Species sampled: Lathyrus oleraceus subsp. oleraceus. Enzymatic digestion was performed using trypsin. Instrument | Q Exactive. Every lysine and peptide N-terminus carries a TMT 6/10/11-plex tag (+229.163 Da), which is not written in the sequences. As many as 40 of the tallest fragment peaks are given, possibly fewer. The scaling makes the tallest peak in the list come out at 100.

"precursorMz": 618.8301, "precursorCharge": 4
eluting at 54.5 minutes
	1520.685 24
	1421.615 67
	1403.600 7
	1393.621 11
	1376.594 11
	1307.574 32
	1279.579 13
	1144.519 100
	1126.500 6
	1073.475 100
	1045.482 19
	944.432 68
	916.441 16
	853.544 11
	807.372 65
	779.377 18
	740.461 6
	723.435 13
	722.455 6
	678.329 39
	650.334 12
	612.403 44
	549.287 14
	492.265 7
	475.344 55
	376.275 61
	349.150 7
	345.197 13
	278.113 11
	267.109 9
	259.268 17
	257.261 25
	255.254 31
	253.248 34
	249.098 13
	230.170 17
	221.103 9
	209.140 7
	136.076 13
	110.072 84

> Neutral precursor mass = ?
That works out to 2471.291 Da: (m/z − 1.00728) × 4.

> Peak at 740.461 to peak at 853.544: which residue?
The residue mass of leucine or isoleucine (L/I) is 113.084, which matches the gap of 113.083.

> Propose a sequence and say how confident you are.
DFGEEHEAYNVVLQHVK (0.99)

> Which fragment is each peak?
y1 (376.275), y2 (475.344), y3 (612.403), y4 (740.461), y5 (853.544), b1 (345.197), b2 (492.265), b3 (549.287), b4 (678.329), b5 (807.372), b6 (944.432), b7 (1073.475), b8 (1144.519), b9 (1307.574), b10 (1421.615), b11 (1520.685), y4-H2O (722.455), y4-NH3 (723.435), b8-H2O (1126.500), b10-H2O (1403.600), a4 (650.334), a5 (779.377), a6 (916.441), a7 (1045.482), a9 (1279.579), a10 (1393.621), int EH-H2O (249.098), int EH (267.109), int YN (278.113), int AYN (349.150), imm(H) (110.072), imm(Y) (136.076), cleaved tag (230.170)

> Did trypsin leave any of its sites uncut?
No missed cleavages.

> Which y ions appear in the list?
y1, y2, y3, y4 and y5.